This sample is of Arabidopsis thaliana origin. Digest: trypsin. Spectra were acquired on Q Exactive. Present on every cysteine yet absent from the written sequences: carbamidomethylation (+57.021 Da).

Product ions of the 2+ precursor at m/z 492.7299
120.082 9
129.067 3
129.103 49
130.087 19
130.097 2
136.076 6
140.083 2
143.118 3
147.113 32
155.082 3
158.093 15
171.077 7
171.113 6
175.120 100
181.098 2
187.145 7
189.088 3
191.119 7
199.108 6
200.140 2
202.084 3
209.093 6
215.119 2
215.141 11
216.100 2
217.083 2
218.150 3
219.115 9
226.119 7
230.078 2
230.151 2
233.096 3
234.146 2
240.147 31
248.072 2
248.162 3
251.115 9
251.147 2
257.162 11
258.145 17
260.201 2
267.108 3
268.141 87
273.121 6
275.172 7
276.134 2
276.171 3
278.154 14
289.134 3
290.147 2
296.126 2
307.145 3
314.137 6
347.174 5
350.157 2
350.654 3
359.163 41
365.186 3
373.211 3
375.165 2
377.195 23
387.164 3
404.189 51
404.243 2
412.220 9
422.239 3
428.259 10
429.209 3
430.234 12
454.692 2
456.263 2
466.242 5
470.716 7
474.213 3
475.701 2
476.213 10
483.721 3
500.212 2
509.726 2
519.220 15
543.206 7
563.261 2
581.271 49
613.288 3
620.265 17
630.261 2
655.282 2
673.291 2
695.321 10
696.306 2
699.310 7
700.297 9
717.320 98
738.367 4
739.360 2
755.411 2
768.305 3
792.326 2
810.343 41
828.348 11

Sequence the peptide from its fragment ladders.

Precursor m/z = 492.7299, charge = 2+, neutral mass = 983.445 Da.

With water plus a proton (19.018) as the starting point, the y ladder from the C-terminus reads:
y1 175.120: +156.102 = R
y2 290.147: +115.027 = D
y3 404.189: +114.042 = N
y4 519.220: +115.031 = D
y5 620.265: +101.045 = T
y6 717.320: +97.055 = P
Taking the last y ion from MH+ leaves 267.13 = a gap, left open

Beginning at a proton (1.007), read the b ions from the N-terminus:
b? 268.141: +267.134 = a gap, left open
b? 466.242: +198.101 = a gap that could be P + T
b? 581.271: +115.029 = D
b? 695.321: +114.050 = N
b? 810.343: +115.022 = D
MH+ minus water minus the last b ion: 156.10 = R

Result: [267.134 Da]PTDNDR, incomplete where a mass is shown.

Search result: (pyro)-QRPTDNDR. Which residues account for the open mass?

Gap 267.134 -> (pyro)-QR (267.133)
Its calculated mass is 983.442 Da, and the precursor gives 983.445.

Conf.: confident, 99%
Peak annotations: 158.093 [y1-NH3] | 171.113 [internal PT-CO] | 175.120 [y1] | 181.098 [internal PT-H2O] | 189.088 [internal TD-CO] | 199.108 [internal PT] | 202.084 [internal DN-CO] | 217.083 [internal TD] | 230.078 [internal DN] | 240.147 [a2] | 251.115 [b2-NH3] | 268.141 [b2] | 273.121 [y2-NH3] | 290.147 [y2] | 296.126 [internal PTD-H2O] | 314.137 [internal PTD] | 350.157 [y6-H2O^2] | 350.654 [y6-NH3^2] | 359.163 [y6^2] | 387.164 [y3-NH3] | 404.189 [y3] | 466.242 [b4] | 483.721 [p-H2O^2] | 519.220 [y4] | 543.206 [internal PTDND] | 563.261 [b5-H2O] | 581.271 [b5] | 620.265 [y5] | 695.321 [b6] | 699.310 [y6-H2O] | 700.297 [y6-NH3] | 717.320 [y6] | 792.326 [b7-H2O] | 810.343 [b7]